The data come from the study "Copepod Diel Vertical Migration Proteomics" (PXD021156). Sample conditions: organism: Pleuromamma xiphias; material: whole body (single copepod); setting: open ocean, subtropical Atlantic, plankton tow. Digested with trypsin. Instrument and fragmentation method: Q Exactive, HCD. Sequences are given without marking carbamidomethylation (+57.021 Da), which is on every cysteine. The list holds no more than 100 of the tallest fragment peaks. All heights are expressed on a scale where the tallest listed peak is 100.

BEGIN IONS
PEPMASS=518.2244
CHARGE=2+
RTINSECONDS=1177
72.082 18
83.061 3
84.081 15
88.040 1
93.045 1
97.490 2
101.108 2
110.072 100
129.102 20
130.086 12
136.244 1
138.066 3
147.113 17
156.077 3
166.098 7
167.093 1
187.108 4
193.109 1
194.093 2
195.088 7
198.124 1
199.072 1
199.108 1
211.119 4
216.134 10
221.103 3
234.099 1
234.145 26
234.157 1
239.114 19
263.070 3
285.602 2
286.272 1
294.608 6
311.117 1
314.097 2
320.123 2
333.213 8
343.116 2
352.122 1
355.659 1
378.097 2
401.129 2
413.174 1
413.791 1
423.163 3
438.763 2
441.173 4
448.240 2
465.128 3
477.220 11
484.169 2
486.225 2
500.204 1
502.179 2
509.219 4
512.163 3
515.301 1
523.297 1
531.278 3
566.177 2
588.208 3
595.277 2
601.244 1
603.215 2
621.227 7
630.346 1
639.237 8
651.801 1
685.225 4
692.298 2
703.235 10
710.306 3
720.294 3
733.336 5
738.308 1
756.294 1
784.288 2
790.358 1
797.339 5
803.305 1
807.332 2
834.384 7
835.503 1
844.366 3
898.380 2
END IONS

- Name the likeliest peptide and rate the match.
  HTSDM(ox)DVSK
Est. probability: 0.99

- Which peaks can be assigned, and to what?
  72.082 -> immonium V, 84.081 -> immonium K-NH3, 88.040 -> immonium D, 101.108 -> immonium K, 110.072 -> immonium H, 129.102 -> y1-H2O, 130.086 -> y1-NH3, 147.113 -> y1, 187.108 -> internal VS, 211.119 -> a2, 216.134 -> y2-H2O, 221.103 -> b2-H2O, 234.145 -> y2, 239.114 -> b2, 263.070 -> internal DM(ox), 285.602 -> b5-H2O++, 294.608 -> b5++, 333.213 -> y3, 343.116 -> b6-H2O++, 352.122 -> b6++, 355.659 -> y6++, 378.097 -> internal DM(ox)D, 423.163 -> b4-H2O, 441.173 -> b4, 448.240 -> y4, 465.128 -> internal SDM(ox)D, 486.225 -> precursor-CH4SO++, 509.219 -> precursor-H2O++, 531.278 -> y5-CH4SO, 588.208 -> b5, 595.277 -> y5, 639.237 -> b6-CH4SO, 685.225 -> b6-H2O, 692.298 -> y6-H2O, 703.235 -> b6, 710.306 -> y6, 733.336 -> y7-CH4SO, 738.308 -> b7-CH4SO, 784.288 -> b7-H2O, 797.339 -> y7, 834.384 -> y8-CH4SO, 898.380 -> y8

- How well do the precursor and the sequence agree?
  Compared with the calculated m/z (518.2242), the error amounts to +0.4 ppm.

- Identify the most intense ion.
  The ion observed at m/z 110.072 is immonium H. It represents the immonium ion of histidine.

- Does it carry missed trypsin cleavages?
  No, none.